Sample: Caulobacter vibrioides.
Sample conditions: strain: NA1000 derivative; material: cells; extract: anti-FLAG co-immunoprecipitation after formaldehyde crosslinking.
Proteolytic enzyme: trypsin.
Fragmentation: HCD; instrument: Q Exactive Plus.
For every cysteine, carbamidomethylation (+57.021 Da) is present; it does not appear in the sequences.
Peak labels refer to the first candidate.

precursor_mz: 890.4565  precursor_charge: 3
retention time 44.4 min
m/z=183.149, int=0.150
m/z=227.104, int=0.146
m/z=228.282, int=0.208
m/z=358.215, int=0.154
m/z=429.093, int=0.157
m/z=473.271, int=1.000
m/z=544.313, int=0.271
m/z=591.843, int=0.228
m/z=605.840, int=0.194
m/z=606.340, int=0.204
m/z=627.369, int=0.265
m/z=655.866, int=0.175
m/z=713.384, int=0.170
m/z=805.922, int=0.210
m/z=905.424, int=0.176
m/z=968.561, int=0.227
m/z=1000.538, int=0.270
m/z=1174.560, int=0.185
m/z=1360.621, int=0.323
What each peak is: 227.104: internal-PE, 358.215: internal-FPL, 473.271: y5, 544.313: y6, 605.840: b10++, 606.340: b10++ isotope, 627.369: b5, 805.922: b14++, 1000.538: b8, 1174.560: y12, 1360.621: y14
Call: WRGVKPEFPLVDADTGEEVAPAGTK (90%)
Formula: C120H185N31O38; Backbone bonds with an ion: 8 of 24; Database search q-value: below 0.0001; Source protein: DNA-directed RNA polymerase subunit beta (rpoB, B8GZW7); Species: Caulobacter vibrioides; Neutral mass: 2668.348 Da